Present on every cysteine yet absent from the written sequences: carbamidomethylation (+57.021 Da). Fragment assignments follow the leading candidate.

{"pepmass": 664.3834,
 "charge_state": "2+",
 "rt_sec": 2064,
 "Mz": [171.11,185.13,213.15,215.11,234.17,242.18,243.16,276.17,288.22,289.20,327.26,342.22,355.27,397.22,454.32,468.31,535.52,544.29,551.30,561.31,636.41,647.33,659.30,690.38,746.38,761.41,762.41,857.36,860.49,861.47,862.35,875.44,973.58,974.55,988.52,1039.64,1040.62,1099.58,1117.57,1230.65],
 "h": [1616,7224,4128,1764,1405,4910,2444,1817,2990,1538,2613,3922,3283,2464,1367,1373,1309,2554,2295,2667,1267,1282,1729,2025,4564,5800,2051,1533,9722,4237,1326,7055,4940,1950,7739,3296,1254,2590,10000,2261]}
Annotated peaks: y2 +TR = 276.17, y5 +GVE = 561.31, y6 +E = 690.38, y7 +A = 761.41, y8 +V = 860.49, y9 +I = 973.58, b2 +IG = 171.11, b3 +A = 242.18, b4 +L = 355.27, b5 +I = 468.31, y5-NH3 = 544.29, a4 = 327.26, y7 M+1 = 762.41, y8 M+1 = 861.47, y9 M+1 = 974.55
Candidate: IGALIVAEGVETR - 99%
Monoisotopic mass: 1326.7507 Da
Error: +1.2 ppm
Share of listed intensity explained: 40%
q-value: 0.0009

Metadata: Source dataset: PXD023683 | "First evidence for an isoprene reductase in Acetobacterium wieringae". Cleavage enzyme: trypsin. Which instrument and fragmentation? Orbitrap Fusion Lumos and HCD. Fragment m/z values are accurate only to about 0.5.